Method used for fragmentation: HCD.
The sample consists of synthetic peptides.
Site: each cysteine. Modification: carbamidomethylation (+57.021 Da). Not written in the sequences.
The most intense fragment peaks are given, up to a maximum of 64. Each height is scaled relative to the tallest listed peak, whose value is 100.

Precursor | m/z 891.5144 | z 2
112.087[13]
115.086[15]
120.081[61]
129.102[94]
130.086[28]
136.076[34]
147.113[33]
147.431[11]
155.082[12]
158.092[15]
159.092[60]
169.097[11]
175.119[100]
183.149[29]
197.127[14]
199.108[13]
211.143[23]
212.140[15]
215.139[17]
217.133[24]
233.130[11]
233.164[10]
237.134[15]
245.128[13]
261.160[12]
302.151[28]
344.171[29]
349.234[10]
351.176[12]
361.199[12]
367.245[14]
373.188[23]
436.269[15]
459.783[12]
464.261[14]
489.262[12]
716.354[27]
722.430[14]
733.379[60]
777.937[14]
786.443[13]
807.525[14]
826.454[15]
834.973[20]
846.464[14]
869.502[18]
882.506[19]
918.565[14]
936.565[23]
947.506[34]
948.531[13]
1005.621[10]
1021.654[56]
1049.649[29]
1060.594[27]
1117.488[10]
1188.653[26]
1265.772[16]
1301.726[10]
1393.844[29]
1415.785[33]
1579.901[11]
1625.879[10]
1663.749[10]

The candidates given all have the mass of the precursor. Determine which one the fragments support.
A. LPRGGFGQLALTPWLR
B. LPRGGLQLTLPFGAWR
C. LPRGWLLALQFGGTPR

Candidate B. A count of matched b and y ions gives 7 for A, 17 for B and 6 for C.

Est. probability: 99%
Fragment ions: 112.087 immonium R-17 | 120.081 immonium F | 158.092 y1-17 | 159.092 immonium W | 175.119 y1 | 183.149 a2 | 197.127 int LT-18 | 211.143 b2 | 215.139 int LT | 217.133 int PF-28 | 245.128 int PF | 302.151 int PFG | 344.171 y2-17 | 349.234 b3-18 | 361.199 y2 | 367.245 b3 | 373.188 int PFGA | 459.783 b9-18(2+) | 464.261 b5-17 | 489.262 y4 | 716.354 y6-17 | 722.430 b7 | 733.379 y6 | 777.937 y14-17(2+) | 786.443 y14(2+) | 826.454 y15-17(2+) | 834.973 y15(2+) | 846.464 y7 | 882.506 prec-18(2+) | 936.565 b9 | 947.506 y8 | 1021.654 a10 | 1049.649 b10 | 1060.594 y9 | 1188.653 y10 | 1301.726 y11 | 1415.785 y13